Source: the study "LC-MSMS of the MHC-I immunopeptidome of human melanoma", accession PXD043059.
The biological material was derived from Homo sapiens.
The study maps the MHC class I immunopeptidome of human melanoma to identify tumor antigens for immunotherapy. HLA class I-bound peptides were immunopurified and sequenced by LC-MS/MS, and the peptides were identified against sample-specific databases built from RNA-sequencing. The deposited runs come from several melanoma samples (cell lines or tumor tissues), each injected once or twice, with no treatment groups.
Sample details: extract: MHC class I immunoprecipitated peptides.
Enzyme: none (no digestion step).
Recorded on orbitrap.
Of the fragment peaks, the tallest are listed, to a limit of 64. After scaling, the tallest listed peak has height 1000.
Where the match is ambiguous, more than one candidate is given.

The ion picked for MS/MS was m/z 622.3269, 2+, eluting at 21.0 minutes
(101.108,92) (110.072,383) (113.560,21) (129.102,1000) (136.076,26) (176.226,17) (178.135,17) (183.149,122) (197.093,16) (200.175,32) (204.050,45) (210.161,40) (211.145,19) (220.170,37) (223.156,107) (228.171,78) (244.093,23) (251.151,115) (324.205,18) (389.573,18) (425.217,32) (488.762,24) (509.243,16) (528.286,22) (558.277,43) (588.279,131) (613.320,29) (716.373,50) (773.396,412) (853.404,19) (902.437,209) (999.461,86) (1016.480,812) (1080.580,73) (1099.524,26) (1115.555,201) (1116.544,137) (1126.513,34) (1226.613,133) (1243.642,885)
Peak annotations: {"425.217": "y3", "588.279": "y4", "716.373": "y5", "773.396": "y6", "902.437": "y7", "1016.480": "y8", "1115.555": "y9", "558.277": "y9^2", "228.171": "b2", "528.286": "b5", "999.461": "y8-17", "210.161": "b2-18", "211.145": "b2-17", "324.205": "b3-18", "101.108": "a1", "200.175": "a2", "613.320": "precursor-18^2", "1243.642": "precursor", "244.093": "int(NE)", "136.076": "immonium Y"}
Hits:
#1 KVNEGKYRSY - high
PTMs: none
Elemental formula: C55H86N16O17
Matched intensity: 58%
Backbone bonds with an ion: 7 of 9
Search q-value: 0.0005
Protein match: Zinc finger MYND domain-containing protein 11 (ZMYND11, Q15326)
Position in protein: 204-213